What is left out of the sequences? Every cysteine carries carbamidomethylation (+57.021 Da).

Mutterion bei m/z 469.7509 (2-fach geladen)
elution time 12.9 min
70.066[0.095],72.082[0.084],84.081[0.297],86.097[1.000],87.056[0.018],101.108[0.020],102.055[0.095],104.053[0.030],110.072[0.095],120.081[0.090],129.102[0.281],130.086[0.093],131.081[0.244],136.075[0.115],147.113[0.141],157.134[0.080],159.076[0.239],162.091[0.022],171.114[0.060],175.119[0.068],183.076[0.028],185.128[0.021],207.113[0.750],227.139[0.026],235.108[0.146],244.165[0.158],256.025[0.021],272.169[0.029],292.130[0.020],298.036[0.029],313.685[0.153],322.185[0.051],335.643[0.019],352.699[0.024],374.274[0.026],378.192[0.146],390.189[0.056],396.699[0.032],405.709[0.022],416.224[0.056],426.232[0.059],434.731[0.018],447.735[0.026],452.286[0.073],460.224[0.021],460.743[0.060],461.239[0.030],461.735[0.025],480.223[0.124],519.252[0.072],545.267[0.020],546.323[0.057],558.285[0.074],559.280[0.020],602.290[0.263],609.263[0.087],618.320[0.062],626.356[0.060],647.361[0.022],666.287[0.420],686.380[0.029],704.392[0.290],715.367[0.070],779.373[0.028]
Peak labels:
immonium V: 72.082
immonium K-NH3: 84.081
immonium K: 101.108
immonium F: 120.081
y1-H2O: 129.102
y1-NH3: 130.086
y1: 147.113
a2: 207.113
b2: 235.108
b3: 292.130
y7++: 352.699
y3: 374.274
b8++: 396.699
y8++: 426.232
prec-H2O++: 460.743
prec-NH3++: 461.239
y5: 546.323
y6: 647.361
y7-H2O: 686.380
y7: 704.392
Proposed sequence: SFGTGDKVK
Chance of being right: 0.99
Monoisotopic mass: 937.4869 Da; Order not shown by the fragments: G5-D6, K7-V8

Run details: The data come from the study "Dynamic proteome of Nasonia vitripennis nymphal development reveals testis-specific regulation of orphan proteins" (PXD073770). In terms of species, the sample is from Nasonia vitripennis. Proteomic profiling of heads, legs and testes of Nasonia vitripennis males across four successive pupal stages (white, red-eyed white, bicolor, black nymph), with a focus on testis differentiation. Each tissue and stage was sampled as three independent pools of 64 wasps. The peptides come from proteins digested with trypsin. The experiment used Q Exactive HF as its mass spectrometer.